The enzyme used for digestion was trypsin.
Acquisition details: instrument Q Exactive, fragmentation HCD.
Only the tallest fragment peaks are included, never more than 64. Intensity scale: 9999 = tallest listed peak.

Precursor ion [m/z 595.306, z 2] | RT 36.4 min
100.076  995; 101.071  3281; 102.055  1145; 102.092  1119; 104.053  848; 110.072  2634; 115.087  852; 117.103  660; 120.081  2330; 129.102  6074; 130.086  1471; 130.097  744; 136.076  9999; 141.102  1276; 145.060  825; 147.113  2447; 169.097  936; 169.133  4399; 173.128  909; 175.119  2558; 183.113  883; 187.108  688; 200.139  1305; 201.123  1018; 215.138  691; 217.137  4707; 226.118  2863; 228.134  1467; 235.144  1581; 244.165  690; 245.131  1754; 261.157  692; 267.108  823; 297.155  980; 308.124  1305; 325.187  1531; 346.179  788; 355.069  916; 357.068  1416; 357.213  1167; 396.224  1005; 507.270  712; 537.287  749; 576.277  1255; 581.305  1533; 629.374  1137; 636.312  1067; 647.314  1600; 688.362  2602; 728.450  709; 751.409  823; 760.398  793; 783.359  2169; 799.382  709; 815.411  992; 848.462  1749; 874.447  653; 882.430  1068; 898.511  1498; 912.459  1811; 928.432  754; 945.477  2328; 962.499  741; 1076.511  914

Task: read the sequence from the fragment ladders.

A neutral mass of 1188.597 Da follows from the precursor at m/z 595.306 with charge 2+.

From the C-terminus, the y series, with water plus one proton (19.018) as its origin:
y1 147.113: +128.095 = K
y 576.277: +429.164 = a stretch of undetermined residues
y 647.314: +71.037 = A
y 760.398: +113.084 = L/I
y 874.447: +114.049 = N
y 945.477: +71.030 = A
y 1076.511: +131.034 = M
The whole peptide (MH+) lies 113.09 above the last y ion, matching L/I

Combined: LMANLA<gap 429.164>K. These steps give only the mass of each gap. Any L could be I.

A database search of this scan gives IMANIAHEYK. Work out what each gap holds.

429.164 = HEY (calculated 429.165)
Calculated mass 1188.596 Da; observed 1188.597 Da.

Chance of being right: 0.99
Peak identities: y1 147.113 | y4 576.277 | y5 647.314 | y6 760.398 | y7 874.447 | y8 945.477 | y9 1076.511 | b2 245.131 | y1-H2O 129.102 | y1-NH3 130.086 | a2 217.137 | imm. E 102.055 | imm. M 104.053 | imm. H 110.072 | imm. Y 136.076